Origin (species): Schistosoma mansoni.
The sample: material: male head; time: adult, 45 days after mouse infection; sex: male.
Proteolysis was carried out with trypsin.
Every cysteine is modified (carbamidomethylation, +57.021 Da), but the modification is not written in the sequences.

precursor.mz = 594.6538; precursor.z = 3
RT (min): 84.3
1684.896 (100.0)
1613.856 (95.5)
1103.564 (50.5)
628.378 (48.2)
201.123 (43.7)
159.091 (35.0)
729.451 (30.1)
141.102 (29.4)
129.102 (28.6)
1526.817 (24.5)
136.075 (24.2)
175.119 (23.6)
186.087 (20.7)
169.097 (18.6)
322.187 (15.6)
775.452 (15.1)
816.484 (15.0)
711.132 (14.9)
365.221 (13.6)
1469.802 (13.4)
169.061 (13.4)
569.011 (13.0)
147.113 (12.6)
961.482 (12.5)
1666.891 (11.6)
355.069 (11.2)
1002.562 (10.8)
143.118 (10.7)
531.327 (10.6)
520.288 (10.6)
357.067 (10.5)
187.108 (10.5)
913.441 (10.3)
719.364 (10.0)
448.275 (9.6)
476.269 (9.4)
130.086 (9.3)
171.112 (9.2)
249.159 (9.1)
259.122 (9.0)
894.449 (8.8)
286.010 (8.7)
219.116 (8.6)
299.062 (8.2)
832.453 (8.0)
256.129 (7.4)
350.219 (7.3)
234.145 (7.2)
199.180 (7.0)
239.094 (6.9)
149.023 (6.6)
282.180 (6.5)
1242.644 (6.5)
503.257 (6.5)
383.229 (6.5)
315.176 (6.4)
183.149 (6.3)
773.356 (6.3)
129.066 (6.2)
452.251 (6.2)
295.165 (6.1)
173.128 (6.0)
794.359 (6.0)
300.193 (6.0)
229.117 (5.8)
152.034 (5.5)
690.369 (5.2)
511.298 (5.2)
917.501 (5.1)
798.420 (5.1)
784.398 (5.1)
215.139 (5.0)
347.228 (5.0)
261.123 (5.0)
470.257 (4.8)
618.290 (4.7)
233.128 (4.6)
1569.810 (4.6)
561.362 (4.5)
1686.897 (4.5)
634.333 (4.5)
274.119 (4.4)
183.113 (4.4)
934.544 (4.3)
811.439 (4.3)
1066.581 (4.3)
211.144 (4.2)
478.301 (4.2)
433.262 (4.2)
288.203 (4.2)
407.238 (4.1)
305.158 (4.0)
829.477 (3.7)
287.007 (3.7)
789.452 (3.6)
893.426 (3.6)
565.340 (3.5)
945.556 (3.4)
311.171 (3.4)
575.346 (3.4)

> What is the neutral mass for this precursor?
First m/z − 1.00728, then × 3: 1780.940 Da.

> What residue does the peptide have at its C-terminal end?
R (arginine).

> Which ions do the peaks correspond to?
a(2)+ at 141.102, b(2)+ at 169.097, y(1)+ at 175.119, b(3)+ at 256.129, y(2)-NH3+ at 305.158, y(2)+ at 322.187, y(4)-NH3+ at 503.257, y(4)+ at 520.288, y(6)+ at 794.359, y(14)-H2O++ at 798.420, y(7)+ at 893.426, y(9)+ at 1103.564, y(10)-NH3+ at 1242.644, y(12)+ at 1469.802, y(13)+ at 1526.817, y(14)+ at 1613.856, y(15)-H2O+ at 1666.891, y(15)+ at 1684.896

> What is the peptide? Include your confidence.
1. PASGPLRPIVNCPTFR, 0.99

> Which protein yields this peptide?
Large ribosomal subunit protein eL13 (RPL13, Q95043), residues 49 to 64; it is shared, with other genes numbering 2.

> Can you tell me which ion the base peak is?
The identity of the m/z 1684.896 peak is y(15)+: the last 15 residues (ASGPLRPIVNCPTFR), charge 1+.